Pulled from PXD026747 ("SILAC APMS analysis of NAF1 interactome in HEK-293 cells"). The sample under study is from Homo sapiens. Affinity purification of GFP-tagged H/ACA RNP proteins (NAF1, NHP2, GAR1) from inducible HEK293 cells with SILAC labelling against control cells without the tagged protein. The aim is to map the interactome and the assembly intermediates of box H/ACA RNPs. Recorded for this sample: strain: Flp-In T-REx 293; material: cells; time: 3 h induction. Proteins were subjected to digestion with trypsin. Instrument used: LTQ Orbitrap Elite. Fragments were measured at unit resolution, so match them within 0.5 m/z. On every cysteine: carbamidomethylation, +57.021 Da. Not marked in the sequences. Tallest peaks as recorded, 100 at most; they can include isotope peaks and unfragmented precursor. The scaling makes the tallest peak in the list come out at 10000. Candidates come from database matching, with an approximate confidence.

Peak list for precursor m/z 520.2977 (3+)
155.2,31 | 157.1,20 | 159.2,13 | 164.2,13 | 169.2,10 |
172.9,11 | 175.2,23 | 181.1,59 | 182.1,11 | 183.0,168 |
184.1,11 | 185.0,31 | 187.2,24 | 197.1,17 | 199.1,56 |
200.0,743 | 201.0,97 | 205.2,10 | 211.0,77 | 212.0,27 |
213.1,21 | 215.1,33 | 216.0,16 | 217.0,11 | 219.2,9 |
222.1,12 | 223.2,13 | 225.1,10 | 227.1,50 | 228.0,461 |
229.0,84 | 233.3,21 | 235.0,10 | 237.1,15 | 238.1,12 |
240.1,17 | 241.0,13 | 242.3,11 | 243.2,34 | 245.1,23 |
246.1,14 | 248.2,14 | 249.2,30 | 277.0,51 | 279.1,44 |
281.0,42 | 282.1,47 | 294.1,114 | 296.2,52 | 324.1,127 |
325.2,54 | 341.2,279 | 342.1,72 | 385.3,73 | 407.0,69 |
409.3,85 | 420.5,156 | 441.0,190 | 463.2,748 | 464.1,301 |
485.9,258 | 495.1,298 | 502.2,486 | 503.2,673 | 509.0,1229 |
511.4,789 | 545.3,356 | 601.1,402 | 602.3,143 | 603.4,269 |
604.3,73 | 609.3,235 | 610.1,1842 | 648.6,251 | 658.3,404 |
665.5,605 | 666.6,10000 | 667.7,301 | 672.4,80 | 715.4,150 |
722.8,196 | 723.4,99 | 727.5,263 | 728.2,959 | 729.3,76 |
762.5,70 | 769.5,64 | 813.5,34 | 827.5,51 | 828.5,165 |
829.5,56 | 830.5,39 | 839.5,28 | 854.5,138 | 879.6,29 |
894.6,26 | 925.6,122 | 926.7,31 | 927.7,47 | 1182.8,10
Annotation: 200.0: a(2), 228.0: b(2), 341.2: b(3), 502.2: y(8)^2, 545.3: y(9)^2, 603.4: y(5), 604.3: y(5) isotope, 610.1: y(10)^2, 648.6: b(11)^2, 666.6: y(11)^2
ID: NLLESYHVPELIK(+4)
Confidence: almost certain
Modified residues: a SILAC label on K13
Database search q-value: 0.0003
Source protein: Leucine-rich PPR motif-containing protein, mitochondrial (LRPPRC, P42704)
Residues: 628-640
Precursor neutral mass: 1557.871 Da